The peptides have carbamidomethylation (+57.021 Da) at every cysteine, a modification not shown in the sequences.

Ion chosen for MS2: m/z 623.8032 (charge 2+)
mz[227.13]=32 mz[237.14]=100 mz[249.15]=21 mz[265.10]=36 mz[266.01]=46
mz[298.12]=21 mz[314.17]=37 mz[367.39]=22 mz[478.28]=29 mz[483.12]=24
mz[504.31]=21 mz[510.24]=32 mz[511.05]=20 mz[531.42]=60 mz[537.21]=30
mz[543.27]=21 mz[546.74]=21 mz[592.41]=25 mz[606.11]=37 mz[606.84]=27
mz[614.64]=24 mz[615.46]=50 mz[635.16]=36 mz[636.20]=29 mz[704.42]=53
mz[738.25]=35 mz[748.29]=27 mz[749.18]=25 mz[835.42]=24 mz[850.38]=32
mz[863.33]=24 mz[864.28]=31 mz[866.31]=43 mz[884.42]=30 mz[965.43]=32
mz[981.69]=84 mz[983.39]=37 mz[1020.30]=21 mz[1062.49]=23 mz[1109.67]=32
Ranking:
* HQMALEYAAGR, probability 90%
Modified residues: none
Matched intensity: 20%
Precursor neutral mass: 1245.592 Da
Order taken from the database: A4-E6, Y7-R11
Ion assignments:
537.21  y5
850.38  y8
981.69  y9
1109.67  y10
266.01  b2
249.15  b2-NH3
614.64  prec-H2O++

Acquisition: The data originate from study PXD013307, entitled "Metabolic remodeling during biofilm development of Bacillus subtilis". Taxonomy: Bacillus subtilis subsp. subtilis NCIB 3610 = ATCC 6051 = DSM 10. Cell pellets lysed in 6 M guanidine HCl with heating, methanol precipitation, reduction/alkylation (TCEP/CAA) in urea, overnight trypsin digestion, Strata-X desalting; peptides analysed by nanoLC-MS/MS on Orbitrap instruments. Enzyme used for proteolysis: trypsin. Acquired with HCD fragmentation. MS2 resolution: low (0.5 m/z tolerance).